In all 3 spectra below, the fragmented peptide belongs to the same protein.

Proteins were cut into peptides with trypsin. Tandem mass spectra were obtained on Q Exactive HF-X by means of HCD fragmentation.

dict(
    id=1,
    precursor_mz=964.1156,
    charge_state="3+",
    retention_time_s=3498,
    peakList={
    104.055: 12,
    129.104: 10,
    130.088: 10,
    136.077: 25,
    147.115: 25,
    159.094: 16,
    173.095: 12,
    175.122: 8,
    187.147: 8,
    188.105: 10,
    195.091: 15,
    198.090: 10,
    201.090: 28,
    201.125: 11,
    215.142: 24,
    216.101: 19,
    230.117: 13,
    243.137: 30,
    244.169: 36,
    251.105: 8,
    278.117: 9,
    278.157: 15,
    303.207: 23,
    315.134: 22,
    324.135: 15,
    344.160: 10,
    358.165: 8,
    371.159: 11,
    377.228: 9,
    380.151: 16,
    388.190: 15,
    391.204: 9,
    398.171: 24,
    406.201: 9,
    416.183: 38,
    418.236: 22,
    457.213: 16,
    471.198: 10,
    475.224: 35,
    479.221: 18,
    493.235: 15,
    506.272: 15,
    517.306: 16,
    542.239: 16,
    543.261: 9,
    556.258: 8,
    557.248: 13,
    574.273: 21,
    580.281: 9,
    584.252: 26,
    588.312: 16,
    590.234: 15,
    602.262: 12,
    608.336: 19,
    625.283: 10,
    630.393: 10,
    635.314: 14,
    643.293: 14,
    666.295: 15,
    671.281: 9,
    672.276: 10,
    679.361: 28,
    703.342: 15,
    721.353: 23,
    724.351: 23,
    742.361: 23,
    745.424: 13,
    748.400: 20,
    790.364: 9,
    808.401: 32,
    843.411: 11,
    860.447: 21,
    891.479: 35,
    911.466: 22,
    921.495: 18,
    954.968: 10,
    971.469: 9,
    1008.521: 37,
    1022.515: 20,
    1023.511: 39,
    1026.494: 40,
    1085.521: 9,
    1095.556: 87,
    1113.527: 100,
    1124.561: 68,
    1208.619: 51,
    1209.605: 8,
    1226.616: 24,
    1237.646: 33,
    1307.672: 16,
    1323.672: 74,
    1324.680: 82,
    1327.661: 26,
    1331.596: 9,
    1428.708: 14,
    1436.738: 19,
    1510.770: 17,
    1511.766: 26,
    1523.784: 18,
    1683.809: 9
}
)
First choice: GHEFATVTQNMDMTTLSN[+0.9840]YLEEVMK (99%)
Fragment matches: 147.115 -> y1, 278.157 -> y2, 377.228 -> y3, 506.272 -> y4, 635.314 -> y5, 748.400 -> y6, 911.466 -> y7, 1026.494 -> y8, 1113.527 -> y9, 1226.616 -> y10, 1327.661 -> y11, 1428.708 -> y12, 195.091 -> b2, 324.135 -> b3, 542.239 -> b5, 643.293 -> b6, 742.361 -> b7, 843.411 -> b8, 971.469 -> b9, 1085.521 -> b10, 543.261 -> b10^2, 1331.596 -> b12, 666.295 -> b12^2, 129.104 -> y1-H2O, 130.088 -> y1-NH3, 625.283 -> b6-H2O, 724.351 -> b7-H2O, 344.160 -> internal TQN, 358.165 -> internal EEV, 388.190 -> internal YLE-H2O, 406.201 -> internal YLE, 479.221 -> internal LSN[+0.9840]Y, 104.055 -> M immonium, 136.077 -> Y immonium

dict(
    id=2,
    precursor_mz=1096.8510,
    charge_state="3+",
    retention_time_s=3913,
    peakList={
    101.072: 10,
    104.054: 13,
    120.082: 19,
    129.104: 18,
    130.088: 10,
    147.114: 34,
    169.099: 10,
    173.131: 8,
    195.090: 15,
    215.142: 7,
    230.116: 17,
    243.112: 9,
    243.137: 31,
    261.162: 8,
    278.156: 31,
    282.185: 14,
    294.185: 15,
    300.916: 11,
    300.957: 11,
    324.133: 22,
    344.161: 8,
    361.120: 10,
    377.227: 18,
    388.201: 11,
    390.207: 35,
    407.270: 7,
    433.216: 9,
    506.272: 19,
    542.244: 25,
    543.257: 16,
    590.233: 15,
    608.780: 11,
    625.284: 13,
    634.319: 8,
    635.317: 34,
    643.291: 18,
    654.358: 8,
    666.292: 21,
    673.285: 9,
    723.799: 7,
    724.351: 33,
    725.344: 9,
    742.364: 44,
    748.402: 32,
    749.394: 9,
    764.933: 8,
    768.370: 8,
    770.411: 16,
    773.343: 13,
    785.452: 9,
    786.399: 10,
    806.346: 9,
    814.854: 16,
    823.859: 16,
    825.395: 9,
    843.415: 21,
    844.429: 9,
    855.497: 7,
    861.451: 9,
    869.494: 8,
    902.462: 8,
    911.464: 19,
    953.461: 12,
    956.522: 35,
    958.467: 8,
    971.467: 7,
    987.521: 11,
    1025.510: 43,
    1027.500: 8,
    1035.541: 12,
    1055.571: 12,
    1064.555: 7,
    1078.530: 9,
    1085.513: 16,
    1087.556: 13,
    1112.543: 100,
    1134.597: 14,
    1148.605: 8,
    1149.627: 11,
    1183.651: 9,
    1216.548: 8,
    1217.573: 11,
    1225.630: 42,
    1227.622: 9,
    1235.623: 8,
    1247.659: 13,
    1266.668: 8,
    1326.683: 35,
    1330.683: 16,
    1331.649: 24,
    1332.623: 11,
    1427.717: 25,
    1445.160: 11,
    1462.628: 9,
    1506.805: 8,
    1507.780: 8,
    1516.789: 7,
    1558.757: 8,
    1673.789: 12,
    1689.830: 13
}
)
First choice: ENRGHEFATVTQNMDMTTLSNYLEEVMK (99%)
Fragment matches: 147.114 -> y1, 278.156 -> y2, 377.227 -> y3, 506.272 -> y4, 635.317 -> y5, 748.402 -> y6, 911.464 -> y7, 1025.510 -> y8, 1112.543 -> y9, 1225.630 -> y10, 1326.683 -> y11, 1427.717 -> y12, 1558.757 -> y13, 1673.789 -> y14, 1445.160 -> y25^2, 129.104 -> y1-H2O, 130.088 -> y1-NH3, 324.133 -> internal GHE, 344.161 -> internal TQN, 361.120 -> internal NMD, 101.072 -> Q immonium, 104.054 -> M immonium, 120.082 -> F immonium

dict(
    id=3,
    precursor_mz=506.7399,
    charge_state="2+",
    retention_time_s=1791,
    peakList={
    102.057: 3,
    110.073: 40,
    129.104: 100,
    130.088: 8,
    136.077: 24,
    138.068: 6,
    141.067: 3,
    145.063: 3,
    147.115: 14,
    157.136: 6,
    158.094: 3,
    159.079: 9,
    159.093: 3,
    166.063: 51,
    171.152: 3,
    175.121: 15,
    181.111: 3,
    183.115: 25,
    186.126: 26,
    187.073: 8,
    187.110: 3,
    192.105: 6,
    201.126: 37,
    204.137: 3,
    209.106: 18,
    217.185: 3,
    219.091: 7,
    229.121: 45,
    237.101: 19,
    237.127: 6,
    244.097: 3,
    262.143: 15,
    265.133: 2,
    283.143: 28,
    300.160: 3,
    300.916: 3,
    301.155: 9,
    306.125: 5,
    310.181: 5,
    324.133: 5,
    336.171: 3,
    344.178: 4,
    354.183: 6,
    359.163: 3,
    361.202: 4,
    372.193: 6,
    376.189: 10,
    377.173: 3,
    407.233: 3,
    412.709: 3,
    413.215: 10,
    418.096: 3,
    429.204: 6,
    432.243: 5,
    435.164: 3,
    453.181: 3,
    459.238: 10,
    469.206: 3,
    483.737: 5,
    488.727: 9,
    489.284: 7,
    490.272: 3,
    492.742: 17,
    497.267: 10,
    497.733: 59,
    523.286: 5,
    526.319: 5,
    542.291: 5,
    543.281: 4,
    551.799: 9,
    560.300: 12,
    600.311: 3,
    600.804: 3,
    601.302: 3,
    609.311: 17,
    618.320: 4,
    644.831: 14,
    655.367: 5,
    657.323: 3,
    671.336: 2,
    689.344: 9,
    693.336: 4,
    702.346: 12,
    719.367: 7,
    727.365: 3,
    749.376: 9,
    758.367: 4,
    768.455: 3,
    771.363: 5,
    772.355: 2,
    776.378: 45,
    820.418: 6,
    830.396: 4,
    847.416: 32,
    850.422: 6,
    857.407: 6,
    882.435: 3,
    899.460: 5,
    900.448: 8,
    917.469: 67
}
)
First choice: [+27.9949]-HASEQAWR (90%)
Fragment matches: 175.121 -> y1, 361.202 -> y2, 432.243 -> y3, 560.300 -> y4, 689.344 -> y5, 776.378 -> y6, 847.416 -> y7, 166.063 -> b1, 237.101 -> b2, 324.133 -> b3, 453.181 -> b4, 158.094 -> y1-NH3, 344.178 -> y2-NH3, 542.291 -> y4-H2O, 671.336 -> y5-H2O, 336.171 -> y5-H2O^2, 758.367 -> y6-H2O, 830.396 -> y7-NH3, 219.091 -> b2-H2O, 306.125 -> b3-H2O, 435.164 -> b4-H2O, 138.068 -> a1, 209.106 -> a2, 497.733 -> parent-H2O^2, 102.057 -> E immonium, 110.073 -> H immonium, 159.093 -> W immonium

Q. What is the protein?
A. Phosphoketolase family protein (KII88_08430, A0AB35G1H8, Leuconostoc gelidum).

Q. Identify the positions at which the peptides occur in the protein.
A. ENRGHEFATVTQNMDMTTLSNYLEEVMK (400-427), GHEFATVTQNMDMTTLSNYLEEVMK (403-427), HASEQAWR (524-531).

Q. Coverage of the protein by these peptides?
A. Of 817 residues, they cover 36 (4%).